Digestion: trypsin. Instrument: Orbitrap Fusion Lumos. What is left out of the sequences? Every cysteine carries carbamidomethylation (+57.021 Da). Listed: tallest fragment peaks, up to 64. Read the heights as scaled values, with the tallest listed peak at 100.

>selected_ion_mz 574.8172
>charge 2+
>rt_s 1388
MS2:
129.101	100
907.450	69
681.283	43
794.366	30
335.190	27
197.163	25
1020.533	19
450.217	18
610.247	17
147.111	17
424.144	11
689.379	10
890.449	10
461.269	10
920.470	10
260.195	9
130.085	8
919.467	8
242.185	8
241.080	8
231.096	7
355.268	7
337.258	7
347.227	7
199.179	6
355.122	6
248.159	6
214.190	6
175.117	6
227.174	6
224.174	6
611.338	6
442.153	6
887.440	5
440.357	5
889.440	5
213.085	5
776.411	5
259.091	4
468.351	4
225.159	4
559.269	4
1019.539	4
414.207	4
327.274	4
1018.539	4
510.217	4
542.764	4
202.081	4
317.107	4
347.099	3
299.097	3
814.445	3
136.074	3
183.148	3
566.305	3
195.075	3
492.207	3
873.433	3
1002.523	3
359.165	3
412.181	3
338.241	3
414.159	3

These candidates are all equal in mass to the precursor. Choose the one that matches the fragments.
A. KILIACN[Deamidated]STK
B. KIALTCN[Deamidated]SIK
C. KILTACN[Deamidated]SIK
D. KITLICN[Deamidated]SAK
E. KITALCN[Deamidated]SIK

KILIACN[Deamidated]STK, candidate A. Ion matches (b and y): 14 for A, 8 for B, 10 for C, 5 for D and 8 for E.

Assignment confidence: 0.99
Assigned peaks: 129.10 y1-H2O, 907.45 y8, 681.28 y6, 794.37 y7, 335.19 y3, 1020.53 y9, 450.22 y4, 610.25 y5, 147.11 y1, 130.09 y1-NH3, 242.19 b2, 355.27 b3, 337.26 b3-H2O, 199.18 int. IL-CO, 248.16 y2, 214.19 a2, 227.17 int. IL, 224.17 b2-H2O, 440.36 a4, 889.44 y8-H2O, 468.35 b4, 225.16 b2-NH3, 327.27 a3, 347.10 int. ACN[Deamidated], 814.45 b7, 566.31 p-NH3++, 1002.52 b9, 338.24 b3-NH3